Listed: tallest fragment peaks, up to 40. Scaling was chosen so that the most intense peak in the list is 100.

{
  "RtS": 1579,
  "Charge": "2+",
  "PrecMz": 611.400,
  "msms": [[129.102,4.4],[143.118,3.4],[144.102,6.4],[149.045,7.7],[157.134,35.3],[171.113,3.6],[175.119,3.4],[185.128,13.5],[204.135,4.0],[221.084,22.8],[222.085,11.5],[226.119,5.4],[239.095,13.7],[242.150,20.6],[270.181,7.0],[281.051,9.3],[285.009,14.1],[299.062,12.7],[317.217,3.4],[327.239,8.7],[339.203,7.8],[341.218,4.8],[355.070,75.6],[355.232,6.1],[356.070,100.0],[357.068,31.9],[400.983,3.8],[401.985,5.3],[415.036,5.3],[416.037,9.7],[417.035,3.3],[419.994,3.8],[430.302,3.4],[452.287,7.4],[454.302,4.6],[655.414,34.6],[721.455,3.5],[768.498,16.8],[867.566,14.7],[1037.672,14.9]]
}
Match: AIGLVLPQLLGK (99%)
Molecular formula: C58H104N14O14; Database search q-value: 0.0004; Neutral mass: 1220.785 Da
Assigned peaks:
- 204.135: y2
- 317.217: y3
- 430.302: y4
- 655.414: y6
- 768.498: y7
- 867.566: y8
- 1037.672: y10
- 185.128: b2
- 242.150: b3
- 355.232: b4
- 454.302: b5
- 129.102: y1-18
- 157.134: a2
- 327.239: a4
- 270.181: GLV internal
- 339.203: LPQ internal
- 452.287: LPQL internal

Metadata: Protein digestion was performed with trypsin. MS2 spectra: HCD, acquired on Q Exactive HF.